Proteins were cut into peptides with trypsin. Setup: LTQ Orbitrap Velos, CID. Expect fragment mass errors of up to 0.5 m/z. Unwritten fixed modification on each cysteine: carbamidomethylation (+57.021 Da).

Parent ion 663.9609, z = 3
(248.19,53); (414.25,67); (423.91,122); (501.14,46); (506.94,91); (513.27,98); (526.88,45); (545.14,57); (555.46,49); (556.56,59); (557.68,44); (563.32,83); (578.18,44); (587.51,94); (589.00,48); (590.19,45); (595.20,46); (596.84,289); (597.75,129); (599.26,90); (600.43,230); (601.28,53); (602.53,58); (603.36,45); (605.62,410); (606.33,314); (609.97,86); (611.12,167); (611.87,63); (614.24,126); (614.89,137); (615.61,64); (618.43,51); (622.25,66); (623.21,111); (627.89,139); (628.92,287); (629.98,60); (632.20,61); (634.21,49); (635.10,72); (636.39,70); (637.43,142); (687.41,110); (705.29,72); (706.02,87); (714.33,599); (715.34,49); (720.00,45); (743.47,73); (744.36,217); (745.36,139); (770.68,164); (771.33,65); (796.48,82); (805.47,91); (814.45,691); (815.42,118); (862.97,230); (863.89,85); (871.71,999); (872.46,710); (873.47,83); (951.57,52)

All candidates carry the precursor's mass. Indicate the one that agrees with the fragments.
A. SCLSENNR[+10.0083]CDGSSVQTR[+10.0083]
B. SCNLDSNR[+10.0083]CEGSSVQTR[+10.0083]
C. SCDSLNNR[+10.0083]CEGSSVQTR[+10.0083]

Answer: C (SCDSLNNR[+10.0083]CEGSSVQTR[+10.0083]). Ion matches (b and y): 10 for A, 11 for B and 13 for C.

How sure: firm
Annotation: 248.19: b2, 414.25: y3, 513.27: y4, 545.14: b5-H2O, 563.32: b5, 600.43: y5 or y10^2, 614.89: b10-H2O^2, 687.41: y6, 714.33: y12^2, 744.36: y7, 770.68: y13^2, 814.45: y14^2, 871.71: y15^2